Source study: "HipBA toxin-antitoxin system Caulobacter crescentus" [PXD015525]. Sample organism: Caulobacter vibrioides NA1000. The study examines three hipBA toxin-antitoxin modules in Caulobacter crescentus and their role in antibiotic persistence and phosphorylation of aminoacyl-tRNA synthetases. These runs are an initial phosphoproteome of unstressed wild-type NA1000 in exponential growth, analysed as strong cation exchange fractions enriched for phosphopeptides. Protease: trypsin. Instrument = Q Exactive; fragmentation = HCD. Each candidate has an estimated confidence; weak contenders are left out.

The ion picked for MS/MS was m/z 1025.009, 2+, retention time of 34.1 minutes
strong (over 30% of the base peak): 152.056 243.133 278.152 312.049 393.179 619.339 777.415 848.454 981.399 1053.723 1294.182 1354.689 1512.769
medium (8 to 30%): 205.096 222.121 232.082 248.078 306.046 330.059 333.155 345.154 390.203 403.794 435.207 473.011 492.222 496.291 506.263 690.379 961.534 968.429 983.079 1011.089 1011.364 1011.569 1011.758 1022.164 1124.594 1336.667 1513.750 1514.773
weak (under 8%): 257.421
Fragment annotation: b2 at 205.096, y2 at 278.152, b3 at 333.155, y3 at 393.179, y4 at 506.263, y5 at 619.339, y6 at 690.379, y7 at 777.415, y8 at 848.454, y9 at 961.534, y10 at 1124.594, y12-H2O at 1336.667, y12 at 1354.689, y14 at 1512.769
Best match: FGQGFGTTEYLASALIDMK
ID confidence: 0.99
Modifications: none; Calculated mass: 2047.9925 Da; Cleavages seen: 13 of 18; Neutral mass: 2048.003 Da